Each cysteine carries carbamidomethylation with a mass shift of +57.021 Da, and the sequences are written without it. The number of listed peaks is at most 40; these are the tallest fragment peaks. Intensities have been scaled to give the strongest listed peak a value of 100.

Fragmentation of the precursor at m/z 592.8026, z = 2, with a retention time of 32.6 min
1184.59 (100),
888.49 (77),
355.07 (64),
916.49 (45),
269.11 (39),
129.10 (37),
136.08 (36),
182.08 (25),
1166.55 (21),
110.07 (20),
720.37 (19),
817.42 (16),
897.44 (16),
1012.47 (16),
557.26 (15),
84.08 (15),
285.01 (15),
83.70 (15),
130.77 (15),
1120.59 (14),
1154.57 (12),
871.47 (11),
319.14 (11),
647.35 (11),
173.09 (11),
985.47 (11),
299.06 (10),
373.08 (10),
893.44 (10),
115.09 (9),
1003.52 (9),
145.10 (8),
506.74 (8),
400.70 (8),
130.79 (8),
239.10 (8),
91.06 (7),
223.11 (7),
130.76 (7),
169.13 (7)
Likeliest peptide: YKKGENPVSY
Estimated probability: 98%
Close rivals: -
Modifications: none | Molecular formula: C54H81N13O17 | Calculated mass: 1183.5873 Da | Share of listed intensity explained: 50% | Backbone bonds with an ion: 5 of 9 | Measured neutral mass: 1183.591 Da | Residues whose order the peaks leave open: Y1-K2, K3-N6
Peak annotations: 84.08 imm. K-17; 136.08 imm. Y; 182.08 y_1; 269.11 y_2; 400.70 b_7-17^2; 720.37 b_6; 817.42 b_7; 888.49 a_8; 893.44 y_8; 916.49 b_8; 1003.52 b_9; 1184.59 parent

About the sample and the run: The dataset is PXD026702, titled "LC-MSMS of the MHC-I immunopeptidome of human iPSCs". Source species: Homo sapiens. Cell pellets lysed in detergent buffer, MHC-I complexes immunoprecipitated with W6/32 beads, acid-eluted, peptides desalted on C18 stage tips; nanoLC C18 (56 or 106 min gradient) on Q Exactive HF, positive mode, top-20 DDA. Sample details: strain: Fibro-iPSC; material: cells; treatment: interferon gamma; dose: 40 ng/mL; time: 72 hours; extract: MHC class I immunoprecipitation (W6/32). A protease was not used on the sample before the peptides were measured. Instrument | Q Exactive HF.